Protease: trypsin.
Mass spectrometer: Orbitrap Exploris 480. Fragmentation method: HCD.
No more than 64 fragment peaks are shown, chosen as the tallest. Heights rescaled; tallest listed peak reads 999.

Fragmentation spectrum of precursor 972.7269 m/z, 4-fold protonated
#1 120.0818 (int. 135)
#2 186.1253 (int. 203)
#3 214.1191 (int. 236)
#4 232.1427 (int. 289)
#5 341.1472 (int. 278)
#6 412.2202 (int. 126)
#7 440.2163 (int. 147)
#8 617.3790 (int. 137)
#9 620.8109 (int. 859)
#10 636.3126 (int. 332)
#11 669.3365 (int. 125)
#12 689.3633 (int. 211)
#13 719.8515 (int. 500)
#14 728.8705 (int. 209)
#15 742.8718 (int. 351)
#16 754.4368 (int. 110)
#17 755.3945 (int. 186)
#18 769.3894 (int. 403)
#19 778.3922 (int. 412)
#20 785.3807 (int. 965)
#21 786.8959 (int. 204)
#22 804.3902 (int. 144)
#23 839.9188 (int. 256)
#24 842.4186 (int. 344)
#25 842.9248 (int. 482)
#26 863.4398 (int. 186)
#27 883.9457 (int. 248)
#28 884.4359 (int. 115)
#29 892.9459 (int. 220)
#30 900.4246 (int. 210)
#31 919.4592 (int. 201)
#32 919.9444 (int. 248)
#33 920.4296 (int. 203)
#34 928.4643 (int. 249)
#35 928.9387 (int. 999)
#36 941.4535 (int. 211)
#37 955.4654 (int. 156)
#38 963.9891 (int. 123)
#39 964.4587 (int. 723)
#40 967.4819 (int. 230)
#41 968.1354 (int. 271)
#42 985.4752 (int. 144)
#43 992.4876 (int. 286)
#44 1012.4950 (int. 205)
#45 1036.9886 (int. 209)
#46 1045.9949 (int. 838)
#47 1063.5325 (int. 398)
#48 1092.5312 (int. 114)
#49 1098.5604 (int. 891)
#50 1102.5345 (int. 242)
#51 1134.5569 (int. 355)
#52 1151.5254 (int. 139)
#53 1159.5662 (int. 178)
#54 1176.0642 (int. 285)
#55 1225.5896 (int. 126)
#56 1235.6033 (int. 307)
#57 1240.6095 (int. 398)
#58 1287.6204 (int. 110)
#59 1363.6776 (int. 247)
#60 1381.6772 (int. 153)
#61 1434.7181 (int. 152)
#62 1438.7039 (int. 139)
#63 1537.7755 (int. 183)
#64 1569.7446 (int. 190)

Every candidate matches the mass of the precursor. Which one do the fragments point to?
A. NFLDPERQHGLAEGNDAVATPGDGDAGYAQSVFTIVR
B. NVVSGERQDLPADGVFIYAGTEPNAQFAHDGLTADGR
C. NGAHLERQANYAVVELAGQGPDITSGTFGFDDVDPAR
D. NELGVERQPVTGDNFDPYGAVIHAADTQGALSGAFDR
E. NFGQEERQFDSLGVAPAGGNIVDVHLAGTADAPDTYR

B; NVVSGERQDLPADGVFIYAGTEPNAQFAHDGLTADGR.

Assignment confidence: very high, 99%
Peak labels: 232.1427 (y2), 689.3633 (y7), 804.3902 (y8), 941.4535 (y9), 1012.4950 (y10), 1159.5662 (y11), 1287.6204 (y12), 1569.7446 (y15), 785.3807 (y15 2+), 900.4246 (y17 2+), 928.9387 (y18 2+), 964.4587 (y19 2+), 1045.9949 (y20 2+), 1102.5345 (y21 2+), 1176.0642 (y22 2+), 1225.5896 (y23 2+), 214.1191 (b2), 985.4752 (b9), 1098.5604 (b10), 1381.6772 (b13), 1438.7039 (b14), 719.8515 (b14 2+), 1537.7755 (b15), 769.3894 (b15 2+), 842.9248 (b16 2+), 919.9444 (y18-H2O 2+), 920.4296 (y18-NH3 2+), 1036.9886 (y20-H2O 2+), 440.2163 (b5-NH3), 1363.6776 (b13-H2O), 186.1253 (a2), 341.1472 (int(EPN)), 120.0818 (imm(F))
Likely interfering peptide: RLYALHEQNDPFAQTAAEQVFENAR (3+), giving 617.3790 (b5), 636.3126 (y5), 754.4368 (b6), 863.4398 (y7), 992.4876 (y8), 1063.5325 (y9), 1134.5569 (y10), 1235.6033 (y11), 1240.6095 (b10), 1434.7181 (y13)